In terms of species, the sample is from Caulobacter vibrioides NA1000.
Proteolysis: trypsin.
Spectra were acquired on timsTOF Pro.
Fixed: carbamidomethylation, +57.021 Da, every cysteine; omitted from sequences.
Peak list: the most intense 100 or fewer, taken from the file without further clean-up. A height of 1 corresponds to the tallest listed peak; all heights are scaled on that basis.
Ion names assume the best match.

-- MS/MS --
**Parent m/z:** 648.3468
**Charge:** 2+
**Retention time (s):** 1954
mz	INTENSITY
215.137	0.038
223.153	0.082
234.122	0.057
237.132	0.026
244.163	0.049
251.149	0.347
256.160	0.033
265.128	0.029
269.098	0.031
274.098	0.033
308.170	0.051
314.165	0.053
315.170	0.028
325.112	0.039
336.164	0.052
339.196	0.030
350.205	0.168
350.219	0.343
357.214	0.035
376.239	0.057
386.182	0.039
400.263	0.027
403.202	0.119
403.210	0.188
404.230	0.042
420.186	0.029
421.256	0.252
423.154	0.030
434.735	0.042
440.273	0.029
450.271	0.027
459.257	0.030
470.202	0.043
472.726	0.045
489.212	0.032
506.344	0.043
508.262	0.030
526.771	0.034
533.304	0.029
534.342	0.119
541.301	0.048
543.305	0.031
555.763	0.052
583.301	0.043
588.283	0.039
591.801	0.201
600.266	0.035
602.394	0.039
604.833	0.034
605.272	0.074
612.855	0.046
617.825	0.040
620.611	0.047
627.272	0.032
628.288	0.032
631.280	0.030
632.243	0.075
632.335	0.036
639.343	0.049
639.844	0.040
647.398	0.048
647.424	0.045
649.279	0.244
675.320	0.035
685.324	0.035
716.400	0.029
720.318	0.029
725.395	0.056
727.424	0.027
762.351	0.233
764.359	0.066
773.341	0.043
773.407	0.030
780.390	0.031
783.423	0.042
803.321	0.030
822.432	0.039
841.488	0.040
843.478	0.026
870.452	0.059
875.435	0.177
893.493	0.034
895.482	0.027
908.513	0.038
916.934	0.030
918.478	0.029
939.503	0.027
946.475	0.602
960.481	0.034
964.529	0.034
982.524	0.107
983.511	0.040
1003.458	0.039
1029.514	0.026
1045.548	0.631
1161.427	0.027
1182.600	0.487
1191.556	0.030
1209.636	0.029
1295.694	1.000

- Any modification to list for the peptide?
  No.

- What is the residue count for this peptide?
  Peptide length = 12 residues.

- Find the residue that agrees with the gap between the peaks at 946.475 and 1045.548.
  The step is 99.073; valine (V) has residue mass 99.068 and matches it.

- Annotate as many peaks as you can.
  1045.548 (y10) | 946.475 (y9) | 1182.600 (y11) | 251.149 (b2) | 350.219 (b3) | 421.256 (b4) | 762.351 (y7) | 591.801 (y11^2) | 875.435 (y8) | 403.202 (y4) | 534.342 (b5) | 223.153 (a2) | 632.243 (y6-NH3) | 308.170 (internal-HVA) | 639.343 (p-H2O^2) | 506.344 (a5) | 583.301 (y11-NH3^2) | 639.844 (p-H2O^2 13C) | 386.182 (y4-NH3) | 893.493 (b8) | 237.132 (internal-HV)

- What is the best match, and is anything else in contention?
  LHVAIIMDGNGR
ID confidence: confident

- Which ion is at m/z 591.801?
  Identity of m/z 591.801: y11^2 - the last 11 residues (HVAIIMDGNGR), charge 2+.